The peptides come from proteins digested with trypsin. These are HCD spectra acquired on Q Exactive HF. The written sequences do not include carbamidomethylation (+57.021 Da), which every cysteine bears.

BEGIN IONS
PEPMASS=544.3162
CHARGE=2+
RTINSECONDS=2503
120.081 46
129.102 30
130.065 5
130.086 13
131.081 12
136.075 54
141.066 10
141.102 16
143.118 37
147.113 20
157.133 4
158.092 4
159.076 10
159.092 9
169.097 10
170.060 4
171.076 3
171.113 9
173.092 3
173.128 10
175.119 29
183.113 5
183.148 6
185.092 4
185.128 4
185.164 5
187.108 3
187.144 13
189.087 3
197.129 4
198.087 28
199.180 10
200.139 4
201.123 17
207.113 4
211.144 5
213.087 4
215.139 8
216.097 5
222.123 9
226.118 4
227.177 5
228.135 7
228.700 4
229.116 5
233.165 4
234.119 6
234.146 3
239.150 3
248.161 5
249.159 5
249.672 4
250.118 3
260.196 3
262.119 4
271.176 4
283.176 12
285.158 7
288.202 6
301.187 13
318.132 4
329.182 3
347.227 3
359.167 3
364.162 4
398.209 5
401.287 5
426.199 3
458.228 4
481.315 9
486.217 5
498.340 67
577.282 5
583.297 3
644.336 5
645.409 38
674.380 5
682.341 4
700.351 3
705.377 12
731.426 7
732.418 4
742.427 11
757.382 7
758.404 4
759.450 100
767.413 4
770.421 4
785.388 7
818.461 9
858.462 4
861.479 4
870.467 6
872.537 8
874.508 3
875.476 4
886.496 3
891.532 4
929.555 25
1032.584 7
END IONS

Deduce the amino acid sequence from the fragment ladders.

The 2+ precursor at m/z 544.3162 corresponds to a neutral mass of 1086.618 Da.

y ladder as read from the C-terminus, with water plus a proton (19.018) as the base:
y1 175.119: +156.101 = R
y2 288.202: +113.083 = L/I
y3 401.287: +113.085 = L/I
y4 498.340: +97.053 = P
y5 645.409: +147.069 = F
y6 759.450: +114.041 = N
y7 872.537: +113.087 = L/I
y8 929.555: +57.018 = G
Gap between the last y ion and the whole peptide (MH+): 158.07 = possibly A + S, or G + T

b ladder (N-terminus first), start = proton (1.007):
b2 159.076: +158.069 = possibly A + S, or G + T
b3 216.097: +57.021 = G
b4 329.182: +113.085 = L/I

From these steps alone: [158.069 Da]GLNFPLLR. L is written for L/I.

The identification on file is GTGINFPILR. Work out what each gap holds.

158.069 = GT (calculated 158.069)
Total: 1086.619 Da calculated, 1086.618 Da from the precursor.

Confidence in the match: 99%
Peaks accounted for: 759.450 y6, 498.340 y4, 120.081 F immonium, 645.409 y5, 143.118 internal-GI-CO, 175.119 y1, 198.087 b3-H2O, 929.555 y8, 301.187 a4, 131.081 a2, 742.427 y6-NH3, 159.076 b2, 141.066 b2-H2O, 199.180 internal-IL-CO, 171.113 internal-GI, 481.315 y4-NH3, 872.537 y7, 228.135 internal-IN, 285.158 internal-GIN, 183.148 internal-PI-CO, 288.202 y2, 401.287 y3, 216.097 b3, 227.177 internal-IL, 211.144 internal-PI, 200.139 internal-IN-CO, 158.092 y1-NH3, 271.176 y2-NH3, 262.119 internal-NF, 426.199 b5-NH3, 329.182 b4